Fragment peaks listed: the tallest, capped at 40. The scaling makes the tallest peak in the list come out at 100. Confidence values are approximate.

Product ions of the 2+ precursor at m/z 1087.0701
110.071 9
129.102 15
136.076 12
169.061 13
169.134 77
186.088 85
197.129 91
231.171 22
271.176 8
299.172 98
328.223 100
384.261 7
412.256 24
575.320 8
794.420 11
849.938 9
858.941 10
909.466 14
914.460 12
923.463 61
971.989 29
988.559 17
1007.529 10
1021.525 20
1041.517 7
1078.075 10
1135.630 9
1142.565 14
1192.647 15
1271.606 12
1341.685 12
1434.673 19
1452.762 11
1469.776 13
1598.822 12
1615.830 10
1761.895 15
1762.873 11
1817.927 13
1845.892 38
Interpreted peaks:
ion	m/z
y3	328.223
b3	299.172
int. PV	197.129
b2	186.088
int. PV-CO	169.134
b15++	923.463
b16++	971.989
b4	412.256
y2	231.171
b17++	1021.525
b8	988.559
y14	1761.895
b10	1192.647
b2-NH3	169.061
y12	1469.776
y11	1341.685
b15-H2O++	914.460
immonium Y	136.076
y13	1598.822
b12	1452.762
b13	1615.830
parent-H2O++	1078.075
b14++	858.941
b14-H2O++	849.938
b9	1135.630
a3	271.176
b5	575.320
a4	384.261
Possible peptides:
* ANLLYEKRFGPYYTEPVI [99%]
Modified residues: none
Molecular formula: C104H153N23O28
Matched intensity: 82%
Bonds covered: 15 of 17
Residues the ladder does not order: A1-N2, P11-Y12

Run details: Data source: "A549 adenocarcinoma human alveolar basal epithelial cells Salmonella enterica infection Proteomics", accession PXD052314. Species listed for the study: Escherichia coli and Homo sapiens. Recorded for this sample: strain: A549; material: cells. There was no protease digestion in this experiment. Recorded with HCD fragmentation (instrument: Orbitrap Exploris 480).